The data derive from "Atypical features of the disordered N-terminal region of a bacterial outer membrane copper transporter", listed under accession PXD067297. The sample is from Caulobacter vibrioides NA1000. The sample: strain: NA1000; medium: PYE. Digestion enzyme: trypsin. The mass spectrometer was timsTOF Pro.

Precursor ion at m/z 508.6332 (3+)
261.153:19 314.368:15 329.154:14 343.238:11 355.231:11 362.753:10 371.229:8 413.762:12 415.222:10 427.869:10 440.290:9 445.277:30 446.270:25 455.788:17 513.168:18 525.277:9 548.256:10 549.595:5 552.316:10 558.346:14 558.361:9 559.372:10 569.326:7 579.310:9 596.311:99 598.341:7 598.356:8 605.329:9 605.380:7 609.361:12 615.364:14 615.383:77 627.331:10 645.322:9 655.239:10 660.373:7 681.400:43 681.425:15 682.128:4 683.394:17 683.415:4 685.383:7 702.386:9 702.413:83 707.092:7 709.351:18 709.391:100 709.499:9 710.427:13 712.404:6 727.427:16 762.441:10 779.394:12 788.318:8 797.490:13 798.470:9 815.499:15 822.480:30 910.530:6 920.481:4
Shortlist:
1. DGRPVALISGLLANK (99%)
Modified residues: none
Elemental formula: C67H118N20O20
Error: -3.5 ppm
Bond coverage: 9 of 14
Protein: Dihydrofolate synthase/folylpolyglutamate synthase (CCNA_03655, A0A0H3CDY1)
Residues the ladder does not order: D1-R3, P4-V5, L12-A13, N14-K15
Fragment ions: {"y(2)": 261.15, "y(4)": 445.28, "y(5)": 558.36, "y(6)": 615.38, "y(7)": 702.41, "y(8)": 815.50, "b(3)": 329.15, "b(5)": 525.28, "b(6)": 596.31, "b(7)": 709.39, "b(8)": 822.48, "y(6)-NH3": 598.36, "y(7)-NH3": 685.38, "y(8)-H2O": 797.49, "y(8)-NH3": 798.47, "y(9)-H2O++": 455.79, "a(7)": 681.40, "internal GLLA": 355.23, "internal LISG": 371.23}